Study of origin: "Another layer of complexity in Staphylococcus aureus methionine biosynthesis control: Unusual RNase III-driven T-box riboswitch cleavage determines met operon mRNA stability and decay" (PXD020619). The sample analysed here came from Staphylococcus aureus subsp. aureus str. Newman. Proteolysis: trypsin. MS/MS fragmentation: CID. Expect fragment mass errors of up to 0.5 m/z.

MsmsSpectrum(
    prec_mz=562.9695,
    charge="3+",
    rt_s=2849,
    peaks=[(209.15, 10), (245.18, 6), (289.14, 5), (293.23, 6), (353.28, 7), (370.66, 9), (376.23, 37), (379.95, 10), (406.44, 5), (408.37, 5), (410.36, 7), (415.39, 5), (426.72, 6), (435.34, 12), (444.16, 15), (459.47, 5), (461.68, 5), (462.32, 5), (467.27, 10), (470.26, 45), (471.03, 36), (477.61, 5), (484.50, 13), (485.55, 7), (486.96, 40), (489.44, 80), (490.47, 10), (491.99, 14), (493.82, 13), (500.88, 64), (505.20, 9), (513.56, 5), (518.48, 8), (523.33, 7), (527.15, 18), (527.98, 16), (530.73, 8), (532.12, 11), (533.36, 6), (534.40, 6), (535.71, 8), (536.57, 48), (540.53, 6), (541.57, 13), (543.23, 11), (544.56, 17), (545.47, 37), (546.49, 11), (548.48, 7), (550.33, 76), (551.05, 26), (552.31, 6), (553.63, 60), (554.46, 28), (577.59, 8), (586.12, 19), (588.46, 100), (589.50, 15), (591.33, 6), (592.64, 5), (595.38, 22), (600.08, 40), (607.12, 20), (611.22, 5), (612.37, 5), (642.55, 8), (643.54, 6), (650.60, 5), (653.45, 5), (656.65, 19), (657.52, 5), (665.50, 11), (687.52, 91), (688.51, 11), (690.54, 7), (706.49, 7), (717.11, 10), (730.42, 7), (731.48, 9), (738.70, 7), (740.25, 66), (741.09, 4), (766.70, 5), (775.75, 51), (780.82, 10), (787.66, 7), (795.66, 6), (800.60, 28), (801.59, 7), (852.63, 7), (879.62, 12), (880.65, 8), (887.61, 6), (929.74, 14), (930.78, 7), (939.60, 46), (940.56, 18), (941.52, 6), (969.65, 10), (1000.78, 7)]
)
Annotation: y5 588.46 | y6 687.52 | y4 489.44 | b10²⁺ 550.33 | y13²⁺ 740.25 | b9²⁺ 500.88 | y14²⁺ 775.75 | b11²⁺ 600.08 | y3 376.23 | y7 800.60 | b6 595.38 | b12²⁺ 656.65 | b8²⁺ 444.16 | y5 13C 589.50 | b9-H2O²⁺ 491.99 | y8 929.74 | b10-H2O²⁺ 541.57 | b8-H2O²⁺ 435.34 | y6 13C 688.51 | b5 467.27 | b7²⁺ 379.95 | b2 209.15 | y4 13C 490.47 | y8 13C 930.78 | b4 410.36 | y7 13C 801.59 | b8 887.61
Hits:
1. HANSGKYEIVVLSNR 99%
Mods: none
Chemical formula: C73H119N23O23
Precursor error: +1.0 ppm
Cleavages seen: 11 of 14
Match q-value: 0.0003
Species: Staphylococcus aureus
Order taken from the database: N3-S4, S13-R15